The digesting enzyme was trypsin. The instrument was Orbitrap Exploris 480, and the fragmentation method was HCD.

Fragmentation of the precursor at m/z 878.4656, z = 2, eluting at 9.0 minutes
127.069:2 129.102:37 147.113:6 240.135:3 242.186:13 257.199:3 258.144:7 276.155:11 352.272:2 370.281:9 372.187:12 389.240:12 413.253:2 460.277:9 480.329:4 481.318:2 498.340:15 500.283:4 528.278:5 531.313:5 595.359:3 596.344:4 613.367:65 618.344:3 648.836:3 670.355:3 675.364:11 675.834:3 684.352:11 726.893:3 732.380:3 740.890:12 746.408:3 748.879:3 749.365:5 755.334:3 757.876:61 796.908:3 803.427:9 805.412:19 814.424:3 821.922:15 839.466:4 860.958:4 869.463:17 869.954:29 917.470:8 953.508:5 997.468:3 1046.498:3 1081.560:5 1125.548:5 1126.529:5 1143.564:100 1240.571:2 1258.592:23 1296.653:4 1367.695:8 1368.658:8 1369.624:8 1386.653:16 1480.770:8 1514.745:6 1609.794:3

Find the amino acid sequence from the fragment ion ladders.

A precursor at m/z 878.4656 with charge 2+ means a neutral mass of 1754.917 Da.

y series read C-terminus first; origin at water plus a proton (19.018):
y1 147.113: +128.095 = K
y2 276.155: +129.042 = E
y3 389.240: +113.085 = L/I
y4 460.277: +71.037 = A
y5 531.313: +71.036 = A
y6 618.344: +87.031 = S
y7 675.364: +57.020 = G
y8 746.408: +71.044 = A
y9 803.427: +57.019 = G
y10 917.470: +114.043 = N
y12 1143.564: +226.094 = tentatively E + P, order unknown
y13 1258.592: +115.028 = D
y14 1386.653: +128.061 = Q
y15 1514.745: +128.092 = K
Gap between the last y ion and the whole peptide (MH+): 241.18 = tentatively K + L/I, order unknown

Take a proton (1.007) as the start and read the b series from the N-terminus:
b2 242.186: +241.179 = tentatively K + L/I, order unknown
b3 370.281: +128.095 = K
b4 498.340: +128.059 = Q
b5 613.367: +115.027 = D
b7 839.466: +226.099 = tentatively E + P, order unknown
b8 953.508: +114.042 = N
b? 1081.560: +128.052 = tentatively Q, or A + G, order unknown
b? 1296.653: +215.093 = tentatively N + T, or Q + S, order unknown
b? 1367.695: +71.042 = A
b? 1480.770: +113.075 = L/I
The gap from the last b ion to the whole peptide (MH+, less water) is 257.14, which corresponds to tentatively E + K, or R + T, order unknown

Combined: [241.179 Da]KQD[226.099 Da]NGAGSAALEK. These steps give only the mass of each gap. Leu and Ile weigh the same, so both are written L.

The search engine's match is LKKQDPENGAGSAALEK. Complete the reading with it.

241.179 Da is LK, whose residues add up to 241.179.
226.099 Da is PE, whose residues add up to 226.095.
Whole peptide: calculated 1754.916 Da, measured 1754.917.

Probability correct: 0.99
Identified fragments:
mz,ion
147.113,y(1)
276.155,y(2)
389.240,y(3)
460.277,y(4)
531.313,y(5)
618.344,y(6)
675.364,y(7)
746.408,y(8)
803.427,y(9)
917.470,y(10)
1143.564,y(12)
1258.592,y(13)
1386.653,y(14)
1514.745,y(15)
757.876,y(15)(2+)
821.922,y(16)(2+)
242.186,b(2)
370.281,b(3)
498.340,b(4)
613.367,b(5)
839.466,b(7)
953.508,b(8)
1081.560,b(10)
1296.653,b(13)
648.836,b(13)(2+)
1367.695,b(14)
684.352,b(14)(2+)
1480.770,b(15)
740.890,b(15)(2+)
805.412,b(16)(2+)
129.102,y(1)-H2O
258.144,y(2)-H2O
1125.548,y(12)-H2O
1126.529,y(12)-NH3
1240.571,y(13)-H2O
1369.624,y(14)-NH3
749.365,y(15)-NH3(2+)
352.272,b(3)-H2O
480.329,b(4)-H2O
481.318,b(4)-NH3
595.359,b(5)-H2O
596.344,b(5)-NH3
675.834,b(14)-NH3(2+)
732.380,b(15)-NH3(2+)
869.463,p-H2O(2+)
869.954,p-NH3(2+)
257.199,int KK
372.187,int KQD
500.283,int KKQD